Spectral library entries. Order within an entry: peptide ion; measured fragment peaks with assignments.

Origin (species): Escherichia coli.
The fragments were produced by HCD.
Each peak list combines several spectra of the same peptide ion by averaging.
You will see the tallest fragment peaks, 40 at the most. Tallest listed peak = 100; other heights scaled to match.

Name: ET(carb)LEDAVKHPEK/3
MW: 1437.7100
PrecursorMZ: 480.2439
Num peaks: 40
102.06 34 a1
110.07 36 Imm-H
129.10 74 y1-H2O
130.09 32 y1-NH3
138.05 19
140.07 54
143.12 23
147.11 52 y1
175.12 34
185.09 43
187.07 19
187.14 34
203.07 23
213.09 26
215.14 76
243.13 66
280.16 26
308.16 19
373.21 100 y3
459.33 18
462.25 34 y8^2+
475.24 25
483.75 22
492.25 30 y4-H2O
510.27 44 y4
517.77 64 y9-H2O^2+
526.77 30 y9^2+
530.76 36
539.27 20
554.34 21
572.41 28
583.32 21 y10^2+
617.34 27
618.32 18
638.36 26 y5
643.45 44
664.34 27
681.37 23
715.41 23
716.41 56
ID confidence: confident, 99%